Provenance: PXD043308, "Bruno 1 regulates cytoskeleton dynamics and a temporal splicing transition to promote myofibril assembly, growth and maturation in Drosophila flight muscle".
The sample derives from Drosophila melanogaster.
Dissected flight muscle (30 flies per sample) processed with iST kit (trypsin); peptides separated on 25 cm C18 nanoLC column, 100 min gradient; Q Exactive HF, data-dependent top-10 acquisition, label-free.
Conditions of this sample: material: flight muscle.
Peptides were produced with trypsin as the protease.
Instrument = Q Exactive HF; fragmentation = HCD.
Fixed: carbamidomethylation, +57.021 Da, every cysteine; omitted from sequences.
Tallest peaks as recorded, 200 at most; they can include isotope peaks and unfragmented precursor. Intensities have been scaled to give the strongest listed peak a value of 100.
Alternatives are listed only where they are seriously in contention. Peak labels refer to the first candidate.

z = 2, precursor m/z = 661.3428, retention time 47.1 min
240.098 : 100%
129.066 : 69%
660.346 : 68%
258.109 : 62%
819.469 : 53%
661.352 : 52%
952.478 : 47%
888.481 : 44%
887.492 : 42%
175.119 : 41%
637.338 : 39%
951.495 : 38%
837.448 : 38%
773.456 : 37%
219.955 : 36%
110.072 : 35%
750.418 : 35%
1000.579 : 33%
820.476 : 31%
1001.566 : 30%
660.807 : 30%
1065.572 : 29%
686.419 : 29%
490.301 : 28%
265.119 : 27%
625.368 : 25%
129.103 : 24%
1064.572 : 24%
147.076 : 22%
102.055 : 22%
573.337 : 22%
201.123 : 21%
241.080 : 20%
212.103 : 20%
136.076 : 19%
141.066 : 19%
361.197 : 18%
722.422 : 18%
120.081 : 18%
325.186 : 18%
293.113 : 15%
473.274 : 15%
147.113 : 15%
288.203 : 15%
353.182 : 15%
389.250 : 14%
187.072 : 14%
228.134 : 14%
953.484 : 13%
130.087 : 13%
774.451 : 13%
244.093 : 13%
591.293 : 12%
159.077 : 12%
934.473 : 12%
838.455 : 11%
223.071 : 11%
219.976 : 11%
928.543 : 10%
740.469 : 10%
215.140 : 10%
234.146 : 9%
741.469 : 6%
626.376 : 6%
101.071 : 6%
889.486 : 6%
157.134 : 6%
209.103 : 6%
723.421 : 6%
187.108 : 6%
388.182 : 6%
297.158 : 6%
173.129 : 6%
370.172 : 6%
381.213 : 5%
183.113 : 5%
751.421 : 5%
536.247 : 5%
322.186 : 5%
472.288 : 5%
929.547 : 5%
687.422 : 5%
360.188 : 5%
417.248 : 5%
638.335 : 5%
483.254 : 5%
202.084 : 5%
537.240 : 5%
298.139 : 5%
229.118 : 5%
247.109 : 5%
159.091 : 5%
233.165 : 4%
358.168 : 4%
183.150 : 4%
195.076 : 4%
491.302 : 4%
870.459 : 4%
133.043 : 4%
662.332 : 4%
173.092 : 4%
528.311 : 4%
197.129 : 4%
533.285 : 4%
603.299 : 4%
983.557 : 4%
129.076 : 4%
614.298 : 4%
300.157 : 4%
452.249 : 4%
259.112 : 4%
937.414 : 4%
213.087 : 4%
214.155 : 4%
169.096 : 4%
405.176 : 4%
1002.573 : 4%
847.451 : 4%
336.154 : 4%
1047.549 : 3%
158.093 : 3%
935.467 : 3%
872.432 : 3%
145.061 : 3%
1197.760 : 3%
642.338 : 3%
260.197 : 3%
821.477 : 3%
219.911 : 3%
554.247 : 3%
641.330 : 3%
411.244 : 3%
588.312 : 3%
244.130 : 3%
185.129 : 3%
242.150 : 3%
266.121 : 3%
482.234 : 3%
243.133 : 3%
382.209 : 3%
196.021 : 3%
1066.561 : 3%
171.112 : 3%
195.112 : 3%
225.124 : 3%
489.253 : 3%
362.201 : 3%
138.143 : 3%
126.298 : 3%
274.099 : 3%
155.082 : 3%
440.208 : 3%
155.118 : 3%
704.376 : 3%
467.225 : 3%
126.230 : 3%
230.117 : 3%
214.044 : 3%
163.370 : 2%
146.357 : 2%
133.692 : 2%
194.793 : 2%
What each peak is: 240.10: b2-H2O, 258.11: b2, 887.49: y8-CH4SO, 175.12: y1, 637.34: y5, 951.50: y8, 837.45: y7, 773.46: y7-CH4SO, 750.42: y6, 1000.58: y9-CH4SO, 1065.57: y9 13C, 686.42: y6-CH4SO, 490.30: y4, 1064.57: y9, 102.06: a1, 573.34: y5-CH4SO, 241.08: b2-NH3, 473.27: y4-NH3, 288.20: y2, 353.18: b3-H2O, 389.25: y3, 934.47: y8-NH3, 838.46: y7 13C, 101.07: imm Q, 751.42: y6 13C, 472.29: y4-H2O, 687.42: y6-CH4SO 13C, 491.30: y4 13C, 259.11: b2 13C, 1047.55: y9-NH3, 158.09: y1-NH3, 588.31: y10-NH3++, 467.23: b4-H2O, 230.12: a2
Hits: {"EQLNSLM[Oxidation]TTLR": "99%"}
Molecular formula: C54H96N16O20S
Calculated monoisotopic mass: 1320.6708 Da
Precursor mass error: +0.2 ppm
Intensity explained: 37%
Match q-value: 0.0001
Precursor neutral mass: 1320.671 Da
Order taken from the database: E1-Q2